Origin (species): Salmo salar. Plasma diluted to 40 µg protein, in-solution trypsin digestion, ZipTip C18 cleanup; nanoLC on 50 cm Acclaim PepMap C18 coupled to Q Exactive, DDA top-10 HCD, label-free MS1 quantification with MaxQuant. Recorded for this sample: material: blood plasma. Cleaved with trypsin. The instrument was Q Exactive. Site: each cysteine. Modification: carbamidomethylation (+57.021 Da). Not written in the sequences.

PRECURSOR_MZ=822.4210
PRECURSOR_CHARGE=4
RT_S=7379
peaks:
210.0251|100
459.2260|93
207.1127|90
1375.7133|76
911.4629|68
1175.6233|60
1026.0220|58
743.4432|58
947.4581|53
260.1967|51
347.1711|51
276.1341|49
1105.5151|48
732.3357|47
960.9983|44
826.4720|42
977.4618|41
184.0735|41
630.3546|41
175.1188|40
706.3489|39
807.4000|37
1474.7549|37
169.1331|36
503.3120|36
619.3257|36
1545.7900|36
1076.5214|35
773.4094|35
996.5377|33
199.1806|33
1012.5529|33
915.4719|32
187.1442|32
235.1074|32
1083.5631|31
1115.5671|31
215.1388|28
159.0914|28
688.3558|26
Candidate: KVGGGYGSTQSTIMVFQAVAEYWSHVKDLK
Conf.: fairly confident, 90%
Error: +1.7 ppm | Matched intensity: 51% | Bond coverage: 12 of 29 | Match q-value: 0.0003 | Order taken from the database: K1-G7, Q10-I13, M14-Q17, A20-E21, S24-V26, K27-D28, L29-K30
Fragment assignments: 159.09 -> Imm-W | 187.14 -> internal-TI-CO | 215.14 -> internal-TI | 260.20 -> y2 | 276.13 -> internal-FQ | 347.17 -> internal-FQA | 459.23 -> b10-H2O^2+ | 503.31 -> y4 | 619.33 -> b7 | 688.36 -> y11^2+ | 706.35 -> b8 | 773.41 -> y13^2+ | 807.40 -> b9 | 826.47 -> y7 | 1012.55 -> y8 | 1026.02 -> y17^2+ | 1105.52 -> b12-H2O | 1175.62 -> y9 | 1375.71 -> y11 | 1474.75 -> y12 | 1545.79 -> y13